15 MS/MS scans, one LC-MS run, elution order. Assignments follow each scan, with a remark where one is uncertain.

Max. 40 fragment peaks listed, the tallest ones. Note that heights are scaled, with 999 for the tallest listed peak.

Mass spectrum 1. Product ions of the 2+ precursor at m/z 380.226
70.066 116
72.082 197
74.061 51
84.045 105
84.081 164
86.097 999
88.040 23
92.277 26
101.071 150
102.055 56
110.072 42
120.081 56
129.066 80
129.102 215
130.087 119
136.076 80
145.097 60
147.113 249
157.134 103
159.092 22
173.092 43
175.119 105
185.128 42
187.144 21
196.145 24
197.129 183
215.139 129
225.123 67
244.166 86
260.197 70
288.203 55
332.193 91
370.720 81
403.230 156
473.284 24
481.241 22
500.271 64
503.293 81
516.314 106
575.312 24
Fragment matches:
mz,ion
84.045,immonium E-18
84.081,immonium K-17
86.097,immonium L/I
101.071,immonium Q
102.055,a1
129.066,int. AG
129.102,y1-18
130.087,y1-17
147.113,y1
157.134,int. LA-28
185.128,int. LA
215.139,a2
225.123,b2-18
332.193,y3
370.720,precursor-18^2+
403.230,y4
516.314,y5
Candidates, best first:
1. ELLAGQK as its M+1 isotope (almost certain)
Matched intensity: 66%
Residues the ladder does not order: E1-L2, G5-Q6

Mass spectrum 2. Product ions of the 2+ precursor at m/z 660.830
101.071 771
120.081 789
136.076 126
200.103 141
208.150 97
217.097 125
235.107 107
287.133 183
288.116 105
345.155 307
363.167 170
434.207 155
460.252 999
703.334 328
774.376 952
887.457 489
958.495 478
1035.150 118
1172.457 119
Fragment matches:
mz,ion
101.071,immonium Q
120.081,immonium F
200.103,int. QA
217.097,b2-18
235.107,b2
287.133,int. SQA
345.155,b3-18
363.167,b3
434.207,b4
460.252,y4
703.334,y6
774.376,y7
887.457,y8
958.495,y9
Candidates, best first:
1. FSQALAQDP(+15.99)ATR (more likely than not)

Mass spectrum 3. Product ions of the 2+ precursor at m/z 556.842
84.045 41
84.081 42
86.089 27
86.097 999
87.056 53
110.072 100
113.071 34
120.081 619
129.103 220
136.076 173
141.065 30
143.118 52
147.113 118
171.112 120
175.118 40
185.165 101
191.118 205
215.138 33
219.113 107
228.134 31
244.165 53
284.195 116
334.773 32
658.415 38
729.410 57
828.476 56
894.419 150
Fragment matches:
mz,ion
84.045,immonium E-18
84.081,immonium K-17
86.097,immonium L/I
129.103,y1-18
143.118,a2
147.113,y1
171.112,b2
244.165,y2
284.195,b3
729.410,y6
828.476,y7
Candidates, best first:
1. IGLVEDLKPK as its M+1 isotope (more likely than not)
2. IGLVDELKPK as its M+1 isotope (less likely)
More than one sequence is compatible with the scan.

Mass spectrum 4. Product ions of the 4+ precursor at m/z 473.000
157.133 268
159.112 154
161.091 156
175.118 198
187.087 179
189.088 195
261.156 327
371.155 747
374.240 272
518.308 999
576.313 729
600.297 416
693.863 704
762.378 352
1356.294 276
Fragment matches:
mz,ion
161.091,a2
175.118,y1
189.088,b2
518.308,y4
576.313,y10^2+
600.297,b6
Candidates, best first:
1. TSVTNPHAYDGVKPFVR as its M+1 isotope (highly likely)
Matched intensity: 45%
Protein match: RL18, ribosomal protein 18, 60S large ribosomal subunit (RL18, B5YMU6)
Residues the ladder does not order: T1-S2, V3-P6, A8-K13, P14-V16

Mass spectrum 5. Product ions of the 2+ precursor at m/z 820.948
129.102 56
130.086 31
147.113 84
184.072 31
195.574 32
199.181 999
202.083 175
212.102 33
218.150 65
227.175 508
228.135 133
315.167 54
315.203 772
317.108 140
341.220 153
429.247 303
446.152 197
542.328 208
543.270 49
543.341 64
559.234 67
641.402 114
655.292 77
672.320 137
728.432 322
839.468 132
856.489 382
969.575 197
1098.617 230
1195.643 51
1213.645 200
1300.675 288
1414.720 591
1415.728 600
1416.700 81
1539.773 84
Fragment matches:
mz,ion
129.102,y1-18
130.086,y1-17
147.113,y1
184.072,int. NS-18
199.181,a2
202.083,int. NS
212.102,int. NP
218.150,y2
227.175,b2
228.135,int. IN
315.167,int. INS
315.203,y3
317.108,int. NSD
341.220,b3
429.247,y4
446.152,int. NSDE
542.328,y5
641.402,y6
655.292,b6-17
672.320,b6
728.432,y7
839.468,y8-17
856.489,y8
969.575,y9
1098.617,y10
1213.645,y11
1300.675,y12
1414.720,y13
1415.728,y13 13C
Candidates, best first:
1. IINSDEIQSVLNPAK (highly likely)
2. IINSDEIQSIVNPAK (less likely)
More than one sequence is compatible with the scan.
Matched intensity: 94%
Protein match: RL4e, ribosomal protein 4e 60S large ribosomal subunit (RL4e, B8C239)
Residues the ladder does not order: none

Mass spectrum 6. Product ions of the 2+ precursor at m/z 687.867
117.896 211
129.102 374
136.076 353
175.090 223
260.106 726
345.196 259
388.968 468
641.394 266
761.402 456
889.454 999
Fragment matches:
mz,ion
129.102,y1-18
175.090,a2
260.106,b3
761.402,y7
889.454,y9
Candidates, best first:
1. AMGLLGAGTVDELK (about even)

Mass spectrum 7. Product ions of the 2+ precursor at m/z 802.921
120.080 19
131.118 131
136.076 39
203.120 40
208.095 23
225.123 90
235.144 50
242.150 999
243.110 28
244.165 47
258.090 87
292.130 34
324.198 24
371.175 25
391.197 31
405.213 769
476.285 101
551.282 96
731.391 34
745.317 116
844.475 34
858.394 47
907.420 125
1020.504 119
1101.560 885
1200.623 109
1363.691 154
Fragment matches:
mz,ion
136.076,immonium Y
225.123,b2-17
242.150,b2
244.165,y2
258.090,int. PC(+57.02)
292.130,int. QY
371.175,int. PC(+57.02)I
391.197,int. QYV
405.213,b3
551.282,y10^2+
731.391,y7
844.475,y8
1101.560,y10
1200.623,y11
1363.691,y12
Candidates, best first:
1. LQYVPC(+57.02)ISTADLPK (highly likely)
Matched intensity: 81%
Protein match: Rieske domain-containing protein (THAPSDRAFT_29842, B8CBE4)
Residues the ladder does not order: L1-Q2, P5-C6, S8-L12, P13-K14

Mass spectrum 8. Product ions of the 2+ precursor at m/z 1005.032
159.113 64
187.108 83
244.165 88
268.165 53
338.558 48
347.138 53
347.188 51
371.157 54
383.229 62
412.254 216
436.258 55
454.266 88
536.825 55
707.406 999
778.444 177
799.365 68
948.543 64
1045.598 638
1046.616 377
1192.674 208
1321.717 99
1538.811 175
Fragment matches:
mz,ion
159.113,a2
187.108,b2
244.165,y2
268.165,int. PGL
383.229,b4-18
412.254,y4
436.258,int. PGLAP
454.266,b5-18
707.406,y7
778.444,y8
948.543,y10
1045.598,y11
1192.674,y12
1321.717,y13
Candidates, best first:
1. SVLTASEEFPGLAPPTPAPK (highly likely)
Matched intensity: 77%
Protein match: Peptidase M16 N-terminal domain-containing protein (THAPSDRAFT_23111, B8C5T0)
Residues the ladder does not order: S1-V2, L3-E7, G11-L12, P14-T16, P17-A18, P19-K20

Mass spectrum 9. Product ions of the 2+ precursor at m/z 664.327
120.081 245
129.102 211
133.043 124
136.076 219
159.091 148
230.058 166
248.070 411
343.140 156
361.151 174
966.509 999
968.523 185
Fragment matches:
mz,ion
120.081,immonium F
133.043,a1
230.058,b2-18
248.070,b2
343.140,b3-18
361.151,b3
966.509,y8
Candidates, best first:
1. C(+57.02)SLPFETAFVR as its M+1 isotope (about even)

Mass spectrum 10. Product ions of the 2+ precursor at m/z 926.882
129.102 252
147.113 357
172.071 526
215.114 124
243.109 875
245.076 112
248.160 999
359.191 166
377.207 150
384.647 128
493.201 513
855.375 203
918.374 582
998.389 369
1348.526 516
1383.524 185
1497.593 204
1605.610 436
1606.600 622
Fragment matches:
mz,ion
129.102,y1-18
147.113,y1
172.071,b2
215.114,a3
243.109,b3
245.076,int. DE
248.160,y2
359.191,y3-18
377.207,y3
493.201,b5
855.375,y7
918.374,precursor-17^2+
998.389,b9
1497.593,y12
1605.610,b14
1606.600,b14 13C
Candidates, best first:
1. NGALDFGWDSFDEETK with a sodium ion in place of a proton (+21.982 Da); the site is not settled (highly likely)

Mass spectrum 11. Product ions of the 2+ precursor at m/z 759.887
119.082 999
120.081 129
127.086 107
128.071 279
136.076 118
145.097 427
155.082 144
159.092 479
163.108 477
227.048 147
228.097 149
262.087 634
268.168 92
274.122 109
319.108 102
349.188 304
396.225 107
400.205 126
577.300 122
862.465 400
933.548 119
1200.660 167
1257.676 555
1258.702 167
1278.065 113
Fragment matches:
mz,ion
127.086,int. GP-28
155.082,int. GP
159.092,immonium W
262.087,b2
268.168,int. GPL
319.108,b3
349.188,y2
396.225,int. GPLQ
577.300,y4
862.465,y7
1200.660,y10
1257.676,y11
Candidates, best first:
1. TC(+57.02)GPLQTALDLW(+15.99)K (about even)

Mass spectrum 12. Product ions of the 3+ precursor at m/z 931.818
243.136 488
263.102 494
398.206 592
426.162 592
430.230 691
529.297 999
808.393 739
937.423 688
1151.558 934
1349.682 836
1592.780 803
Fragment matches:
mz,ion
398.206,b5-18
529.297,b6
808.393,y7
937.423,y8
1151.558,y10
1592.780,y15
Candidates, best first:
1. AVSSALPM(+15.99)LSINPTSGVTLENAGDYLR as its M+1 isotope (about even)

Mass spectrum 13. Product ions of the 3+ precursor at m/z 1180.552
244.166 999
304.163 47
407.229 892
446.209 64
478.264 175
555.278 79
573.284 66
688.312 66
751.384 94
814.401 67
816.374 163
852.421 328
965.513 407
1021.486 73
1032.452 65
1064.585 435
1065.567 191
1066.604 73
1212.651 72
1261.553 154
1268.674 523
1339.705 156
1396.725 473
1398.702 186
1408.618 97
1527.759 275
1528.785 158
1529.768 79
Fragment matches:
mz,ion
244.166,y2
304.163,int. GFV
407.229,y3
446.209,int. TC(+57.02)IA
478.264,y4
555.278,b6-18
573.284,b6
688.312,b7
751.384,y6
816.374,b8
852.421,y7
965.513,y8
1032.452,b10
1064.585,y9
1261.553,b12
1268.674,y11
1339.705,y12
1396.725,y13
1408.618,b13
Candidates, best first:
1. VSDGTIDQSEQTFLDDDQM(+15.99)GAGFVLTC(+57.02)IAYPK as its M+2 isotope (highly likely)
Matched intensity: 82%
Protein match: Ferredoxin (petF, A0T0N0)
Residues the ladder does not order: V1-I6, S9-E10, Q11-T12, L14-M19, G22-F23, C27-I28, P31-K32

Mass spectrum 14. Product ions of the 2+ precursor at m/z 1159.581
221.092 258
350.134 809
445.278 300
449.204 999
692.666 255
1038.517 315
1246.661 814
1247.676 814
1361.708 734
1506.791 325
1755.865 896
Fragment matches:
mz,ion
221.092,b2
350.134,b3
445.278,y4
449.204,b4
1246.661,y11
1361.708,y12
Candidates, best first:
1. GYEVIYMVDPIDEYAIGQLK as its M+2 isotope (highly likely)
Matched intensity: 60%
Protein match: HSP90 family member (HSP90_1, B8C637)
Residues the ladder does not order: G1-Y2, I5-V8, P10-I16, G17-K20

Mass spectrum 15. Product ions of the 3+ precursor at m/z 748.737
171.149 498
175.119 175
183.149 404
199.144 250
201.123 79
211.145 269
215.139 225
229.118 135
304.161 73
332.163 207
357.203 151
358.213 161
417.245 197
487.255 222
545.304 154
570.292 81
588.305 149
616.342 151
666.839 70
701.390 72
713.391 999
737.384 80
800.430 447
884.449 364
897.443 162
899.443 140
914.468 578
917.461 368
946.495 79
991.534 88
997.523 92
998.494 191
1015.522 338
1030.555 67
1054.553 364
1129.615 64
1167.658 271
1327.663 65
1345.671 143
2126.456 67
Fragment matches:
mz,ion
171.149,a2
175.119,y1
183.149,int. PL-28
199.144,b2
201.123,int. DL-28
211.145,int. PL
215.139,int. TL
229.118,int. DL
304.161,y2
357.203,y6^2+
358.213,int. PLF
417.245,y3
487.255,int. PLFE
545.304,y4
588.305,int. PLFET
616.342,y5
701.390,int. PLFETL
713.391,y6
800.430,y7
897.443,y8-17
914.468,y8
998.494,y9-17
1015.522,y9
Candidates, best first:
1. VVPLFETLTDLTNSPAQLER as its M+1 isotope (almost certain)
Matched intensity: 70%
Residues the ladder does not order: P3-L11

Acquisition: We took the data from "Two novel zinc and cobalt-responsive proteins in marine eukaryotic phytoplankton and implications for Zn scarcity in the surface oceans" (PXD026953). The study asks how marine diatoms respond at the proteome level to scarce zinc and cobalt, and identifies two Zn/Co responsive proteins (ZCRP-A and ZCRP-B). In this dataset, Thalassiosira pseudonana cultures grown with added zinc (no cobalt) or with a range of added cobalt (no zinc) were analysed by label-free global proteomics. Experimental condition: organism: Thalassiosira pseudonana; strain: CCMP1335; material: whole cells; treatment: zinc added (no cobalt); time: log phase; medium: EDTA-buffered trace metal seawater medium. Protein digestion was performed with trypsin. The mass spectrometer used for acquisition was Q Exactive.